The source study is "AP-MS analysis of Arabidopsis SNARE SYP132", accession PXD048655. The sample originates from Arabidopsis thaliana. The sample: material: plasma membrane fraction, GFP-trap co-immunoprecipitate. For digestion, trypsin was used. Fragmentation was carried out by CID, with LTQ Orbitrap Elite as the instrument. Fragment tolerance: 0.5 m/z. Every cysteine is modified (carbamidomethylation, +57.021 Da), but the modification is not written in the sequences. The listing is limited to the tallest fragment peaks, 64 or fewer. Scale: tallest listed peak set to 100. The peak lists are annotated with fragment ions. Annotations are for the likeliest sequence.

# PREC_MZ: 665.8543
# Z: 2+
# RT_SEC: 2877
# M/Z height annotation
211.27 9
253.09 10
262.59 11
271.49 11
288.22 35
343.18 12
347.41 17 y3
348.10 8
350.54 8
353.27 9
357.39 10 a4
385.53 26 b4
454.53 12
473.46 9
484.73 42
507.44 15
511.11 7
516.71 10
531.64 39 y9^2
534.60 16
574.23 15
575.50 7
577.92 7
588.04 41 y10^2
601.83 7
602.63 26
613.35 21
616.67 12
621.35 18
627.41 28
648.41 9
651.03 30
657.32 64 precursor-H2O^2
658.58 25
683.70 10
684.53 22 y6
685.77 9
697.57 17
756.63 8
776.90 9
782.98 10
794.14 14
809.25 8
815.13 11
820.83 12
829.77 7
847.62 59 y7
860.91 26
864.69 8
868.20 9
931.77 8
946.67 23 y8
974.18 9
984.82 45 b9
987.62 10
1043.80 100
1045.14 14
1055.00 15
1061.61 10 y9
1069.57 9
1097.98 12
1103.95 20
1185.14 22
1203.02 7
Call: GVLDVYEAHLSK - firm, 98%
Calculated mass: 1329.6929 Da
Error: +0.9 ppm
Explained intensity: 30%
Cleavages seen: 6 of 11
Organism: Arabidopsis thaliana
Stretches of unproven order: G1-V2, E7-H9, L10-K12